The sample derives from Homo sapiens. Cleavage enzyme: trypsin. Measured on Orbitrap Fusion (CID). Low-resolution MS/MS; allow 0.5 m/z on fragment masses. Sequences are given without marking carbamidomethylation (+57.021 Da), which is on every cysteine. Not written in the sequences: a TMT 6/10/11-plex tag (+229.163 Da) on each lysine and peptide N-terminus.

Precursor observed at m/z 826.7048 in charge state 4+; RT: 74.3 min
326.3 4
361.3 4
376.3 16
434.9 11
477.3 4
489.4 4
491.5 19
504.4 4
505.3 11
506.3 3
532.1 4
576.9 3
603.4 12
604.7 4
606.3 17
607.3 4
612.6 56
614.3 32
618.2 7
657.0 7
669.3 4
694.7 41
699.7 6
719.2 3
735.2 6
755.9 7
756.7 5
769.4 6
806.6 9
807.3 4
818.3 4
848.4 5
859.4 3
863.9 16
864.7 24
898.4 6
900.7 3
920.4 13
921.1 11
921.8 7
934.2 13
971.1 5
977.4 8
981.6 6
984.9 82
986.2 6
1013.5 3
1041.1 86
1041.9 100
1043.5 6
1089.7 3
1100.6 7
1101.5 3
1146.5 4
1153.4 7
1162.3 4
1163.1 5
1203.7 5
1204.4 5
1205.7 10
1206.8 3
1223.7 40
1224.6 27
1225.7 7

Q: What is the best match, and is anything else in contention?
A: VLHAAFIPFGDITDIQIPLDYETEK
Reliability: 99%

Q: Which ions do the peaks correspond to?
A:
| m/z | ion |
|---|---|
| 376.3 | y1 |
| 434.9 | b6++ |
| 491.5 | b7++ |
| 505.3 | y2 |
| 506.3 | y2 isotope |
| 606.3 | y3 |
| 607.3 | y3 isotope |
| 612.6 | y8++ |
| 755.9 | b12++ |
| 806.6 | b13++ |
| 863.9 | b14++ |
| 898.4 | y5 |
| 920.4 | b15++ |
| 981.6 | b7 |
| 984.9 | b16++ |
| 1013.5 | y6 |
| 1041.1 | b17++ |
| 1089.7 | b18++ |
| 1162.3 | y18++ |
| 1203.7 | b20++ |
| 1205.7 | y8-H2O |
| 1206.8 | y8-H2O isotope |
| 1223.7 | y8 |
| 1224.6 | y8 isotope |

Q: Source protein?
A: Peptidyl-prolyl cis-trans isomerase E (PPIE, Q9UNP9), residues 21 to 45.

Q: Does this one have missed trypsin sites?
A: No missed cleavages.